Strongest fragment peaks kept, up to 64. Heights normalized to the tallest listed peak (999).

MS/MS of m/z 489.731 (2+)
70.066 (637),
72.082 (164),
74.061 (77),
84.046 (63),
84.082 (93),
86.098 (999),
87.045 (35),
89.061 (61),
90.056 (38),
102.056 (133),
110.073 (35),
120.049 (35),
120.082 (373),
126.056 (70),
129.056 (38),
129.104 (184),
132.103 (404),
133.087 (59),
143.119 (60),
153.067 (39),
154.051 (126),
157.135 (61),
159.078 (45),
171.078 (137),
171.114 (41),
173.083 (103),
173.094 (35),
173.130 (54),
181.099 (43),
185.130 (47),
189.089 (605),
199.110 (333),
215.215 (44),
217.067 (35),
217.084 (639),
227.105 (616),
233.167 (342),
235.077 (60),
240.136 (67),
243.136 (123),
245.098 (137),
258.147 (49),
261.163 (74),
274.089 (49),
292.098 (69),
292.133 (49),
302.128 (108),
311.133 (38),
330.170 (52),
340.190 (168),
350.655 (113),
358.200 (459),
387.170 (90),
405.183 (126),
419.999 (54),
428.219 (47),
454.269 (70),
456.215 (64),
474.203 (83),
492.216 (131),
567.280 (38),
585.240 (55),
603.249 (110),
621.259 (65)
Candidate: SELGSM(+15.99)PEL
Certainty: 0.99
Mods: oxidation on M6; Molecular formula: C40H67N9O17S; Bond coverage: 4 of 8; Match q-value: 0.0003; From protein: Leucine--tRNA ligase, cytoplasmic (LARS1, Q9P2J5); Location: 974-982; Neutral mass: 977.447 Da
Interpreted peaks: Imm-L/I (86.10) | b2 (217.08) | Imm-P (70.07) | int(PE) (227.11) | a2 (189.09) | y3 (358.20) | y1 (132.10) | int(PE-CO) (199.11) | y3-H2O (340.19) | int(M(+15.99)P) (245.10) | Imm-E (102.06) | int(LGSM(+15.99)) (405.18) | y2-H2O (243.14) | b6-H2O (603.25) | int(GSM(+15.99)) (292.10) | int(LGS-H2O) (240.14) | b6 (621.26) | b5-H2O (456.22) | Imm-E-H2O (84.05) | int(SM(+15.99)) (235.08) | int(LG-CO) (143.12) | b3 (330.17) | int(GSM(+15.99)-H2O) (274.09) | int(LGS) (258.15) | int(LG) (171.11) | int(SM(+15.99)-H2O) (217.07)

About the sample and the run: Origin (species): Homo sapiens. Conditions of this sample: strain: HAP1; material: cultured cells; extract: HLA class I immunopeptides (W6/32 immunoprecipitation). Was there a digestion step? No, the peptides were measured without protease treatment. Tandem mass spectra were obtained on Q Exactive HF by means of HCD fragmentation.